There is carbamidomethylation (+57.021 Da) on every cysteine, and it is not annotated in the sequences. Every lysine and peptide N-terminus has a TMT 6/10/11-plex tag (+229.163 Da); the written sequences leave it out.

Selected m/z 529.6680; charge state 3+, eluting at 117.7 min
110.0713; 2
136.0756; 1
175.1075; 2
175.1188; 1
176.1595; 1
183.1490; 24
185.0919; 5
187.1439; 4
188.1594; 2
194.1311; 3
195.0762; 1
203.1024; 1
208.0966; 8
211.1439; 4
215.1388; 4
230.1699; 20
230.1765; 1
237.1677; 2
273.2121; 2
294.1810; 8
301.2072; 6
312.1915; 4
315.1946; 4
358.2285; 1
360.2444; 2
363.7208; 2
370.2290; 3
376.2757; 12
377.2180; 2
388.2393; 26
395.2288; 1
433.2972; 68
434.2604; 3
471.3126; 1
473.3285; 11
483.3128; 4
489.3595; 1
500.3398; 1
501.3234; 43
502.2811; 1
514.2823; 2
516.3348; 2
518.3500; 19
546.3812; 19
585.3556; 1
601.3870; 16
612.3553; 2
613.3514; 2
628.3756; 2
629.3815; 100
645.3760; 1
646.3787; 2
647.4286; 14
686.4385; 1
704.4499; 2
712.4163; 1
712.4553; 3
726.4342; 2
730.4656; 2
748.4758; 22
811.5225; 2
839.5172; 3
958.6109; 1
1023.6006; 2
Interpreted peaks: 376.2757 = y1 +K, 433.2972 = y2 +G, 546.3812 = y3 +L, 647.4286 = y4 +T, 748.4758 = y5 +T, 958.6109 = y7 +PI, 301.2072 = b1 +A, 388.2393 = b2 +S, 501.3234 = b3 +L, 629.3815 = b4 +Q, 726.4342 = b5 +P, 839.5172 = b6 +I, 730.4656 = y5-H2O, 370.2290 = b2-H2O, 483.3128 = b3-H2O, 612.3553 = b4-NH3, 1023.6006 = b8-H2O, 273.2121 = a1, 360.2444 = a2, 473.3285 = a3, 601.3870 = a4, 811.5225 = a6, 175.1075 = internal TT-CO, 183.1490 = internal PI-CO, 185.0919 = internal TT-H2O, 187.1439 = internal IT-CO, 203.1024 = internal TT, 211.1439 = internal PI, 215.1388 = internal IT, 294.1810 = internal PIT-H2O, 312.1915 = internal PIT, 230.1699 = whole tag
Best hit: ASLQPITTLGK
Confidence: 0.99
Formula: C66[13C]8H129N15[15N]2O20; Precursor mass error: +0.8 ppm; Intensity explained: 85%; Bond coverage: 10 of 10; Precursor neutral mass: 1585.982 Da; Stretches of unproven order: none

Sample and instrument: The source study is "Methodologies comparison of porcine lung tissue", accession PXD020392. The material is from Sus scrofa domesticus. Conditions of this sample: material: lung tissue; tmt mix: control and hydrogen sulfide inhalation lung samples; fraction: fraction 4. enzyme=trypsin. Acquisition details: instrument Orbitrap Fusion Lumos, fragmentation HCD.